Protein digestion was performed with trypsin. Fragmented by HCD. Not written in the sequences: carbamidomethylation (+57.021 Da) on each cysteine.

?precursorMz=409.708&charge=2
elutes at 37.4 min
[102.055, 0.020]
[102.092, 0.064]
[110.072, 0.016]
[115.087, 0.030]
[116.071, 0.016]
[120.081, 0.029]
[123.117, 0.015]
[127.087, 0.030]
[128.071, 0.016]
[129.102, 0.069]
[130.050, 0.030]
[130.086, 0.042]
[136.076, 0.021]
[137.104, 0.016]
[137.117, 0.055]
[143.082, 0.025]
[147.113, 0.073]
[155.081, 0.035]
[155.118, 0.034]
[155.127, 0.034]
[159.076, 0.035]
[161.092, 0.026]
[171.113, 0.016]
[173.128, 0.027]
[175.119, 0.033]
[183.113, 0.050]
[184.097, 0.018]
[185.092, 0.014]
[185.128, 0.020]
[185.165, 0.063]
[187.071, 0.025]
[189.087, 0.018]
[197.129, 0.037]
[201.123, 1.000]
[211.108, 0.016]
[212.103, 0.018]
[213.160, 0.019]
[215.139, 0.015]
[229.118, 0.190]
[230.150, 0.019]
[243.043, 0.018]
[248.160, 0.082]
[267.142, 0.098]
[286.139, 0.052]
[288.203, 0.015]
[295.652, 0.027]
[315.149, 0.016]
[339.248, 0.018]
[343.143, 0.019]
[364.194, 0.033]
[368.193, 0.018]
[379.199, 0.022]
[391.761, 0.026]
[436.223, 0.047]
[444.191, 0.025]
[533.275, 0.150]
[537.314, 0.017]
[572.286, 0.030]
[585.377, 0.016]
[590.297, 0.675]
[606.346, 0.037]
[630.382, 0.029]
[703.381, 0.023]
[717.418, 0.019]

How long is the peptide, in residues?
Its length is 8 residues.

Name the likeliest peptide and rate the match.
N(deam)LGPGMTK, near certain

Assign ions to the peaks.
201.123	a2
590.297	y6
229.118	b2
533.275	y5
267.142	y5^2
248.160	y2
147.113	y1
129.102	y1-H2O
286.139	b3
436.223	y4
130.086	y1-NH3
155.081	int(GP)
127.087	int(GP-CO)
572.286	y6-H2O
295.652	y6^2
703.381	y7
379.199	y3
343.143	int(GPGM)
230.150	y2-H2O
212.103	int(GPG)
171.113	int(LG)
211.108	b2-H2O